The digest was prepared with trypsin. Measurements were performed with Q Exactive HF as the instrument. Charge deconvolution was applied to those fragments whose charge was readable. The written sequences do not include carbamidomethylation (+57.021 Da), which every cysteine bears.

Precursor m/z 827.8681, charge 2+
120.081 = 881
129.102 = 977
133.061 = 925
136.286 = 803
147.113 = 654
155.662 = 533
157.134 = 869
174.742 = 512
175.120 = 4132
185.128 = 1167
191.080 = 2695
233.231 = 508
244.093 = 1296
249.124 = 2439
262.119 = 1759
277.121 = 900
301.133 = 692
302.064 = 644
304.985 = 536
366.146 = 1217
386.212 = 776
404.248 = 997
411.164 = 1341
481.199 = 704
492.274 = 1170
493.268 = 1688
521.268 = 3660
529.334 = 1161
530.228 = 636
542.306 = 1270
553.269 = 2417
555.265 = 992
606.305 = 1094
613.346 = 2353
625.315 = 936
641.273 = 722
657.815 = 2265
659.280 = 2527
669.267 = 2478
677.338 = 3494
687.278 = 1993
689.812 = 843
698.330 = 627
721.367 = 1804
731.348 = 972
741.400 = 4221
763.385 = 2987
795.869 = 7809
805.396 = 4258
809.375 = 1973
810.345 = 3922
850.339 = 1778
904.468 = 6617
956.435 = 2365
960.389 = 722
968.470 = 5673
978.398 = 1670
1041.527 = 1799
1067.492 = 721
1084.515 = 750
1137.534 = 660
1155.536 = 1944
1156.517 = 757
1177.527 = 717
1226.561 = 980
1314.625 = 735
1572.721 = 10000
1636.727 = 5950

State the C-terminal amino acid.
R = arginine.

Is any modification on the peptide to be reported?
Yes, it has oxidation on M12.

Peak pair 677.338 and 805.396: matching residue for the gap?
Gap: 128.058 | Match: glutamine (Q) | Residue mass: 128.059

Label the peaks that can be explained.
{"y1": 175.120, "y5": 606.305, "y6": 677.338, "y7": 805.396, "y8": 968.470, "y9^2": 553.269, "y12^2": 689.812, "b2": 277.121, "b6": 687.278, "b7": 850.339, "b8": 978.398, "y5-64": 542.306, "y6-64": 613.346, "y7-64": 741.400, "y8-64": 904.468, "y9-64": 1041.527, "y9-64^2": 521.268, "y12-64": 1314.625, "y12-64^2": 657.815, "b6-18": 669.267, "b8-18": 960.389, "a2": 249.124, "a6": 659.280, "prec-64^2": 795.869, "int. SGEH": 411.164, "immonium F": 120.081}

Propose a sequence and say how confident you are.
EFSGEHYQAGVM(ox)QR
ID confidence: firm
Close rivals: -

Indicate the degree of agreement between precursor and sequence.
The error is +0.7 ppm, given a calculated m/z of 827.8676.

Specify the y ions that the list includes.
y1, y5, y6, y7, y8, y9 and y12.

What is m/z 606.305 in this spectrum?
At m/z 606.305: y5, corresponding to the last 5 residues (GVMQR), charge 1+.